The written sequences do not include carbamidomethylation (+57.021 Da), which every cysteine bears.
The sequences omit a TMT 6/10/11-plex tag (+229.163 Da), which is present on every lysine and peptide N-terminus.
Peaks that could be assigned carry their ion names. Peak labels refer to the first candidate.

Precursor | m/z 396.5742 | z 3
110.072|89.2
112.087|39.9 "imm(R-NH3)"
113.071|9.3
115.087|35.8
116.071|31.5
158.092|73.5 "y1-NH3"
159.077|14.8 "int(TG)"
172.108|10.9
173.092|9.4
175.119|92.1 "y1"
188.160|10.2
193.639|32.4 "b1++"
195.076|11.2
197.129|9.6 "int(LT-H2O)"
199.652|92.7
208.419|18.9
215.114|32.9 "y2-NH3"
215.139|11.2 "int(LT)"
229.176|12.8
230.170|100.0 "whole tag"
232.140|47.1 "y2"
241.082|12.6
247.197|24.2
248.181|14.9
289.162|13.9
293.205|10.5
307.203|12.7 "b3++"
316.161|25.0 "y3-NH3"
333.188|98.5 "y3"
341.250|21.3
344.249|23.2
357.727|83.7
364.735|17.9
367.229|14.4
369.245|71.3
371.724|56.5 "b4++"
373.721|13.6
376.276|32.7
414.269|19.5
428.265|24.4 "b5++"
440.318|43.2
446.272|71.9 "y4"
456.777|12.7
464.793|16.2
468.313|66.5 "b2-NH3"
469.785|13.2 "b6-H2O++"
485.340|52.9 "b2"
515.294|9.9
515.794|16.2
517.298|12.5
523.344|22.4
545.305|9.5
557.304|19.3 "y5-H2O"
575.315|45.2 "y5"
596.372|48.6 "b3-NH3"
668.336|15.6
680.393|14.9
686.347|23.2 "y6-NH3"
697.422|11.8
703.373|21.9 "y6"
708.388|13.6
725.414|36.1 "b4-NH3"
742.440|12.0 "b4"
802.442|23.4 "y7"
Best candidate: RVQELTGR
Est. probability: 99%
Also possible: none
Formula: C47[13C]4H91N16[15N]O15 | Theoretical neutral mass: 1186.6985 Da | Error: +1.9 ppm | Bond coverage: 7 of 7 | Protein's organism: Homo sapiens | Residues the ladder does not order: none

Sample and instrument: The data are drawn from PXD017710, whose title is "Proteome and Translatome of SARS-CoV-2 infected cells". Sample species: Homo sapiens. Sample conditions: run type: fraction series; material: cells; fraction: 4. enzyme=trypsin. Measured on Q Exactive HF (HCD).